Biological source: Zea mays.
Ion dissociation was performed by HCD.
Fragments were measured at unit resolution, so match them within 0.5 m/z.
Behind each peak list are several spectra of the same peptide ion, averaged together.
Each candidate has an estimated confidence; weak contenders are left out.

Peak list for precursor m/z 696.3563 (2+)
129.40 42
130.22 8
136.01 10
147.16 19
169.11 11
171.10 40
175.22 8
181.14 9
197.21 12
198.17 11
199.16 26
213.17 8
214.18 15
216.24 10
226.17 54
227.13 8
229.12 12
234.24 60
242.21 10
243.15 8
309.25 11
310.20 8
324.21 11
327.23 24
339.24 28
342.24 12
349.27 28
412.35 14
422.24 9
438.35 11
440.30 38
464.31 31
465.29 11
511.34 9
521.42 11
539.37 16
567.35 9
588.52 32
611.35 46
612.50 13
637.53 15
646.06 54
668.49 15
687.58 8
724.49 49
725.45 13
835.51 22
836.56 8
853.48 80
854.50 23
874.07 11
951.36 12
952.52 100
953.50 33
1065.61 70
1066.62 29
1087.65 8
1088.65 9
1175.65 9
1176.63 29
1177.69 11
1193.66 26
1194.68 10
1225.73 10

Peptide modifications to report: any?
None.

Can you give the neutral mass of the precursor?
The expression (m/z − 1.00728) × 2 evaluates to 1390.698 Da.

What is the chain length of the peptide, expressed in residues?
Residue count: 12.

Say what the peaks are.
y1 (147.16), y2 (234.24), y3 (349.27), y4 (464.31), y5 (611.35), y6 (724.49), y7 (853.48), y8 (952.52), y9 (1065.61), y10 (1193.66), y11++ (646.06), b2 (199.16), b3 (327.23), b4 (440.30), b5 (539.37), b6 (668.49), y2-H2O (216.24), y10-H2O (1175.65), y10-NH3 (1176.63), y10-H2O++ (588.52), b2-H2O (181.14), b3-H2O (309.25), b4-H2O (422.24), b5-H2O (521.42), a2 (171.10), a4 (412.35), a5 (511.34), prec-H2O++ (687.58), y4 isotope (465.29), y5 isotope (612.50), y6 isotope (725.45), y7 isotope (854.50), y8 isotope (953.50), y9 isotope (1066.62), y10-NH3 isotope (1177.69), y10 isotope (1194.68)

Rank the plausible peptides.
TPQLVELFDDSK
Confidence in the match: 0.99

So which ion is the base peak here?
m/z 952.52 is labelled y8, which refers to the last 8 residues (VELFDDSK), charge 1+.

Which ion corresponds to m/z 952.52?
m/z: 952.52 | Ion: y8 | Description: the last 8 residues (VELFDDSK), charge 1+

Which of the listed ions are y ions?
y1, y2, y3, y4, y5, y6, y7, y8, y9, y10 and y11.